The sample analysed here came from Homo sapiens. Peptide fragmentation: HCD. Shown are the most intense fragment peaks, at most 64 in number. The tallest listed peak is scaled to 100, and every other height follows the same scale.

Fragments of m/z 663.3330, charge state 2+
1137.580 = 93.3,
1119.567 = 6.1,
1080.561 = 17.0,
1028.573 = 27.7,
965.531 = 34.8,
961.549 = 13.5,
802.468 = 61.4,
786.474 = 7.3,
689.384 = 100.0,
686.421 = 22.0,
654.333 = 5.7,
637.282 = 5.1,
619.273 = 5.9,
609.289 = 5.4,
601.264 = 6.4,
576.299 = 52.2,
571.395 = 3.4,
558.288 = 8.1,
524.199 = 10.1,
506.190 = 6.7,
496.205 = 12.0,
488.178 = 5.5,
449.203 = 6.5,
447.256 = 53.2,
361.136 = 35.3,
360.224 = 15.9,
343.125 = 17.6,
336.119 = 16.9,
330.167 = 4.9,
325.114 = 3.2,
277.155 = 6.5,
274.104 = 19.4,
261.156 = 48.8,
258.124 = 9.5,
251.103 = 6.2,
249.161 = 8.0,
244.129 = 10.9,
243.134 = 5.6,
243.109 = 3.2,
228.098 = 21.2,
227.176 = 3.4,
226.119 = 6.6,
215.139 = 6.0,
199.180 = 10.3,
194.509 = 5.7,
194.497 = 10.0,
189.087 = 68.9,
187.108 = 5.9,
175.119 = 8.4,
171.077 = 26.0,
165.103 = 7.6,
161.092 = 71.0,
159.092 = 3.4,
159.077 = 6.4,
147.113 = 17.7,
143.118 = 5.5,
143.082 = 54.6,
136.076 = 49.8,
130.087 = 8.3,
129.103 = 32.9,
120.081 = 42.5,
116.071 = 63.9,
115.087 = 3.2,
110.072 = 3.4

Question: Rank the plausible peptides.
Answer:
#1 STGN(+0.98)YLLESVNK - 99%

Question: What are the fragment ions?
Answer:
| m/z | ion |
|---|---|
| 129.103 | y1-H2O |
| 130.087 | y1-NH3 |
| 136.076 | imm Y |
| 147.113 | y1 |
| 159.077 | int. TG |
| 161.092 | a2 |
| 171.077 | b2-H2O |
| 187.108 | int. SV |
| 189.087 | b2 |
| 199.180 | int. LL-CO |
| 215.139 | int. LE-CO |
| 227.176 | int. LL |
| 228.098 | b3-H2O |
| 243.134 | int. LE |
| 244.129 | y2-NH3 |
| 249.161 | int. YL-CO |
| 261.156 | y2 |
| 274.104 | int. TGN(+0.98) |
| 277.155 | int. YL |
| 330.167 | int. LES |
| 336.119 | int. GN(+0.98)Y |
| 343.125 | b4-H2O |
| 360.224 | y3 |
| 361.136 | b4 |
| 447.256 | y4 |
| 449.203 | int. GN(+0.98)YL |
| 496.205 | a5 |
| 506.190 | b5-H2O |
| 524.199 | b5 |
| 558.288 | y5-H2O |
| 576.299 | y5 |
| 609.289 | a6 |
| 619.273 | b6-H2O |
| 637.282 | b6 |
| 654.333 | precursor-H2O++ |
| 689.384 | y6 |
| 802.468 | y7 |
| 965.531 | y8 |
| 1080.561 | y9 |
| 1119.567 | y10-H2O |
| 1137.580 | y10 |

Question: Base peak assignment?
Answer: Identity of m/z 689.384: y6 - the last 6 residues (LESVNK), charge 1+.

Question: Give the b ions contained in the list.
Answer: b2, b4, b5 and b6.